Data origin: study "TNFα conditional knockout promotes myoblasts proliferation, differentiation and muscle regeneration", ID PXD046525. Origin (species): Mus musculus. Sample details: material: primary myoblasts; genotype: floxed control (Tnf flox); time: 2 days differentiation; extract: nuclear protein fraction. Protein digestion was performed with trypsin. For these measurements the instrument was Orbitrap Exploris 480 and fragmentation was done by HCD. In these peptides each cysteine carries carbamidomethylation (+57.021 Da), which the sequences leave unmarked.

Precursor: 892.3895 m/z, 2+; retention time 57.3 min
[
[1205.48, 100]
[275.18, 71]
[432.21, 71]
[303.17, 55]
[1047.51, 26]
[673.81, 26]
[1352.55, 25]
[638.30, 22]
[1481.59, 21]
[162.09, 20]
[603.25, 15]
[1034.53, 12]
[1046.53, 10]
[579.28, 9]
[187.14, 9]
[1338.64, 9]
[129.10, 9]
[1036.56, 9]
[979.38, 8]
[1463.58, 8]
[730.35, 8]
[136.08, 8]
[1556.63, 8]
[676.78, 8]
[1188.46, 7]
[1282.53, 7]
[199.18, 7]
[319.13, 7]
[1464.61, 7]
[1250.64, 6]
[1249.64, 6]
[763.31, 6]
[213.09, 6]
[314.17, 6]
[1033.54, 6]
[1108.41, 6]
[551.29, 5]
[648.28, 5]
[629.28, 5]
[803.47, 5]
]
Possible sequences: {"(+26.02)-IYEFPETDDEEENK": "70%", "another sequence or form": "30%"}
Observed mass: 1782.764 Da
Fragment assignments:
129.10: y1-18
136.08: imm Y
275.18: a2
303.17: b2
432.21: b3
551.29: a4
579.28: b4
603.25: y10(2+)
648.28: y5
676.78: y11(2+)
763.31: y6
979.38: y8
1188.46: y10-17
1205.48: y10
1352.55: y11
1463.58: y12-18
1481.59: y12